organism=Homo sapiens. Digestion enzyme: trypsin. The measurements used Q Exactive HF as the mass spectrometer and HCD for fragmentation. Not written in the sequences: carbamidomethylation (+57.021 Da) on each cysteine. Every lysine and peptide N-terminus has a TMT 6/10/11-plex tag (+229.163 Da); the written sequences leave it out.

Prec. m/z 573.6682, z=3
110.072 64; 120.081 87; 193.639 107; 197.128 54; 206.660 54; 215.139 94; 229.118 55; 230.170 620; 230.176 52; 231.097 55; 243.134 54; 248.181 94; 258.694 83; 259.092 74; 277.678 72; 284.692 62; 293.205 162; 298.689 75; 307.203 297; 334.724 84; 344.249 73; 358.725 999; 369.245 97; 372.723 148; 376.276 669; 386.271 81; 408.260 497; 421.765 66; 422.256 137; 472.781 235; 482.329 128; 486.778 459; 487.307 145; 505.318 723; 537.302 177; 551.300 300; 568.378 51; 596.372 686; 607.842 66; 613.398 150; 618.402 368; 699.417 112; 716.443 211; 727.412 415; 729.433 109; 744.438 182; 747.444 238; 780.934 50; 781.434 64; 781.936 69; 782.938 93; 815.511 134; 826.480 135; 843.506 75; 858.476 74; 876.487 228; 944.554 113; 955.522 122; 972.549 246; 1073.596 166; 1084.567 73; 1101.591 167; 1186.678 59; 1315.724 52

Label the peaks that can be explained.
376.28 = y1, 505.32 = y2, 618.40 = y3, 747.44 = y4, 876.49 = y5, 386.27 = b1, 193.64 = b1++, 613.40 = b3, 307.20 = b3++, 744.44 = b4, 372.72 = b4++, 843.51 = b5, 422.26 = b5++, 972.55 = b6, 486.78 = b6++, 1101.59 = b7, 551.30 = b7++, 607.84 = b8++, 487.31 = y2-H2O, 729.43 = y4-H2O, 858.48 = y5-H2O, 1315.72 = y9-H2O, 482.33 = b2-NH3, 596.37 = b3-NH3, 298.69 = b3-NH3++, 727.41 = b4-NH3, 826.48 = b5-NH3, 955.52 = b6-NH3, 1084.57 = b7-NH3, 716.44 = a4, 815.51 = a5, 944.55 = a6, 1073.60 = a7, 215.14 = int(EL-CO), 229.12 = int(VE), 231.10 = int(EE-CO), 243.13 = int(EL), 259.09 = int(EE), 230.17 = whole tag

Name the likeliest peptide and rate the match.
* RINMVEELEK 0.99

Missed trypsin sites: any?
1 missed, following R1.